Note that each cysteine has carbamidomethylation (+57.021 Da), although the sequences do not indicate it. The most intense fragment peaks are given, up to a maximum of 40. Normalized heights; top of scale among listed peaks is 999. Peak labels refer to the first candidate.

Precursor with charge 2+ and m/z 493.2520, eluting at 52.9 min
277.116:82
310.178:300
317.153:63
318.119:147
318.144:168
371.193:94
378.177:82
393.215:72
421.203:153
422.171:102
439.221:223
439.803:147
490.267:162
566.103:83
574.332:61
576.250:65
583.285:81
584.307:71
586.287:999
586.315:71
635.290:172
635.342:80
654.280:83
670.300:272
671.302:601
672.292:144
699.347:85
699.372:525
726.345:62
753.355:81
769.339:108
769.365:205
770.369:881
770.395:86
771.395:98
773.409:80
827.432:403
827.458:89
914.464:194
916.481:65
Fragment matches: 310.178 -> y2; 439.221 -> y3; 586.287 -> y4; 699.372 -> y5; 827.432 -> y7; 914.464 -> y8; 421.203 -> y3-H2O
Ranking:
1. ASGAIFEYK: secure
Matched intensity: 37%; Cleavages seen: 6 of 8; Taxon: Schizosaccharomyces pombe; Precursor neutral mass: 984.489 Da; Order taken from the database: G3-A4, Y8-K9

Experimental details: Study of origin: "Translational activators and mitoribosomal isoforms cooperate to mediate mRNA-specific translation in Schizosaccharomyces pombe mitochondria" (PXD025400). Sample origin: Schizosaccharomyces pombe 927. The study identifies translational activators (Cbp7, Cbp8) and partners controlling Cytb and Cox1 synthesis in fission yeast mitochondria. cMyc-tagged Cbp7, Mrh5 and Ppr4 were immunoprecipitated from mitochondrial extracts, with an untagged wild type as control, and co-purifying proteins were identified by LC-MS/MS. Experimental condition: material: mitochondria; extract: anti-cMyc immunoprecipitate. The protein sample was treated with trypsin for digestion. MS used: timsTOF Pro.